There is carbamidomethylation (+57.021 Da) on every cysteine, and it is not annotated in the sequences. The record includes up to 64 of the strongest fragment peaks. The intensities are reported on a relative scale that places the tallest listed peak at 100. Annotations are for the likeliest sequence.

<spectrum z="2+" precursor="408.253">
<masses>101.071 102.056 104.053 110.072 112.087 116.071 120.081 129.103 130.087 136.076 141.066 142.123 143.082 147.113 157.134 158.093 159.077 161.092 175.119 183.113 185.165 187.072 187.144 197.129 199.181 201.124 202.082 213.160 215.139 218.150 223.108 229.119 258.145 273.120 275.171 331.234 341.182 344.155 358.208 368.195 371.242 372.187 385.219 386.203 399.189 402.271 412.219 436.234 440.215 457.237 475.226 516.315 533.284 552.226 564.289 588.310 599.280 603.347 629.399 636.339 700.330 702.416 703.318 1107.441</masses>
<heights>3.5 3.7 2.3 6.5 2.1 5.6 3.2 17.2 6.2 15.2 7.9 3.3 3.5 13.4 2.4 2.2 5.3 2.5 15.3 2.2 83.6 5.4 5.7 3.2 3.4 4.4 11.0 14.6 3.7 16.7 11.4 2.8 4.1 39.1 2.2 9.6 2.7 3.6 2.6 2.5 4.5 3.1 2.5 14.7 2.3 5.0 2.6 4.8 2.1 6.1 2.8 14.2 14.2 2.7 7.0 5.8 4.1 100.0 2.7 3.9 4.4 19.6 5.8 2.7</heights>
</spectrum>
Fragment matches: {"147.113": "y1 +K", "218.150": "y2 +A", "331.234": "y3 +L", "402.271": "y4 +A", "516.315": "y5 +N", "603.347": "y6 +S", "702.416": "y7 +V", "213.160": "b2 +LV", "129.103": "y1-H2O", "130.087": "y1-NH3", "201.124": "y2-NH3", "185.165": "a2", "202.082": "int SN", "273.120": "int SNA", "372.187": "int VSNA", "386.203": "int SNAL"}
Candidates, best first:
1. LVSNALAK	99%
PTMs: none
Monoisotopic mass: 814.4913 Da
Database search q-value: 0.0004
Species: Trypanosoma brucei
Measured neutral mass: 814.491 Da
Order taken from the database: none

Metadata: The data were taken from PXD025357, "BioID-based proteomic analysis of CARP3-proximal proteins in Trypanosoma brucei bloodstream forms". organism=Trypanosoma brucei. Experimental condition: material: cells; time: bloodstream form. The digestion used trypsin. These spectra were measured on Q Exactive. Fragment m/z values are singly charged equivalents where a charge could be assigned, and as recorded otherwise.